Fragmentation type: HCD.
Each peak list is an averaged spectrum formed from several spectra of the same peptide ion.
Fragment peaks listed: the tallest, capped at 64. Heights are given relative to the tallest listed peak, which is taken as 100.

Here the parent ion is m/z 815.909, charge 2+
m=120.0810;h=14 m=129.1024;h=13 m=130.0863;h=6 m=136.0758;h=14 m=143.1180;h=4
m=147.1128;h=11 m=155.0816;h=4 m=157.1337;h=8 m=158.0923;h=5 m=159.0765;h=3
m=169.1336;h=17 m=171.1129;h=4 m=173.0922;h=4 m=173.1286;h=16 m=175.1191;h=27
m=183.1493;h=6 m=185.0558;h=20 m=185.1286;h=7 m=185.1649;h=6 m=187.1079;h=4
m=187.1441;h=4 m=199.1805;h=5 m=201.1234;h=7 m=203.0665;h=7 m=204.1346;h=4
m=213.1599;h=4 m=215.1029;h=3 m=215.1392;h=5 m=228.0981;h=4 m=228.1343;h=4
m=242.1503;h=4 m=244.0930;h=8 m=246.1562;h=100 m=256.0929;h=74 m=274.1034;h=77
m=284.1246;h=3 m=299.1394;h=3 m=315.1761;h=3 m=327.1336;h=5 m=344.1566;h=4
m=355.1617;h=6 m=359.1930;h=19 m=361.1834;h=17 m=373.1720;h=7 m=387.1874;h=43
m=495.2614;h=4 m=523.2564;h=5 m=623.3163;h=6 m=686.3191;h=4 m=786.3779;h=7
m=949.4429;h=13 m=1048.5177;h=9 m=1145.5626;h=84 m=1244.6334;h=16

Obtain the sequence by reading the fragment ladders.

With a charge of 2+, the precursor at m/z 815.909 amounts to 1629.803 Da as a neutral molecule.

y series read C-terminus first; origin at water plus a proton (19.018):
y1 175.1191: +156.1013 = R
y2 246.1562: +71.0371 = A
y3 361.1834: +115.0272 = tentatively D
y5 623.3163: +262.1329 = a mass that would fit V + Y
y6 786.3779: +163.0616 = Y
y7 949.4429: +163.0650 = Y
y8 1048.5177: +99.0748 = V
y9 1145.5626: +97.0449 = P
y10 1244.6334: +99.0708 = V
Intact peptide (MH+) less the final y ion: 386.18 = a gap, left open

From the N-terminus, the b series, with one proton (1.007) as its origin:
b2 203.0665: +202.0592 = a mass that would fit A + M, or C + V, or D + S
b3 274.1034: +71.0369 = A
b4 387.1874: +113.0840 = L/I

These steps get as far as [202.0592 Da]ALVPVYY[262.1329 Da][115.0272 Da]AR, leaving the gaps open. Each L may be isoleucine.

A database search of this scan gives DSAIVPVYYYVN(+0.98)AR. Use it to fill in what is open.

202.0592 = DS (calculated 202.059)
262.1329 = YV (calculated 262.132)
115.0272 = N(+0.98) (calculated 115.027)
Total: 1629.804 Da calculated, 1629.803 Da from the precursor.

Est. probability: 99%
Ion assignments:
- 175.1191: y1
- 246.1562: y2
- 361.1834: y3
- 623.3163: y5
- 786.3779: y6
- 949.4429: y7
- 1048.5177: y8
- 1145.5626: y9
- 1244.6334: y10
- 203.0665: b2
- 274.1034: b3
- 387.1874: b4
- 158.0923: y1-NH3
- 344.1566: y3-NH3
- 185.0558: b2-H2O
- 256.0929: b3-H2O
- 359.1930: a4
- 157.1337: int. AI-CO
- 159.0765: int. SA
- 185.1286: int. AI
- 185.1649: int. IV-CO
- 187.1079: int. VN(+0.98)-CO
- 213.1599: int. IV
- 215.1029: int. VN(+0.98)
- 299.1394: int. YY-CO
- 327.1336: int. YY
- 523.2564: int. PVYY
- 686.3191: int. PVYYY
- 136.0758: Y immonium